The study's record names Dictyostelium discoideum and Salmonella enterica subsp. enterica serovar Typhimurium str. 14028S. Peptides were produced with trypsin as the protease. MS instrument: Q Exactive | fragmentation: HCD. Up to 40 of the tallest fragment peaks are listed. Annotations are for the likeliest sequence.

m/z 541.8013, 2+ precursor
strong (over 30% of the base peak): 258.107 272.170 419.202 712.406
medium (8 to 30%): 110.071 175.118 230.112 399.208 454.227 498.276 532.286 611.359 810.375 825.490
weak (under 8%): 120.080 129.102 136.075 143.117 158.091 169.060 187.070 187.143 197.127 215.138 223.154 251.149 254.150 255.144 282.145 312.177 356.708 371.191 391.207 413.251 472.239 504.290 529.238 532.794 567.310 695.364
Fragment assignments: 110.071: immonium H | 158.091: y1-NH3 | 169.060: b2-H2O | 175.118: y1 | 187.070: b2 | 187.143: int(LT-CO) | 197.127: int(LT-H2O) | 215.138: int(LT) | 230.112: a3 | 258.107: b3 | 312.177: y2 | 356.708: y6(2+) | 371.191: b4 | 399.208: y3 | 413.251: y7(2+) | 454.227: b5-H2O | 472.239: b5 | 498.276: y4 | 532.794: prec-H2O(2+) | 567.310: b6-H2O | 611.359: y5 | 712.406: y6 | 825.490: y7
Proposed peptide: [Formyl]-TGALTIVSHR
Assignment confidence: strong
Other possibilities: none found
Modifications: formylation on the N-terminus; Molecular formula: C46H79N15O15; Theoretical neutral mass: 1081.5880 Da; Precursor neutral mass: 1081.588 Da; Stretches of unproven order: T1-G2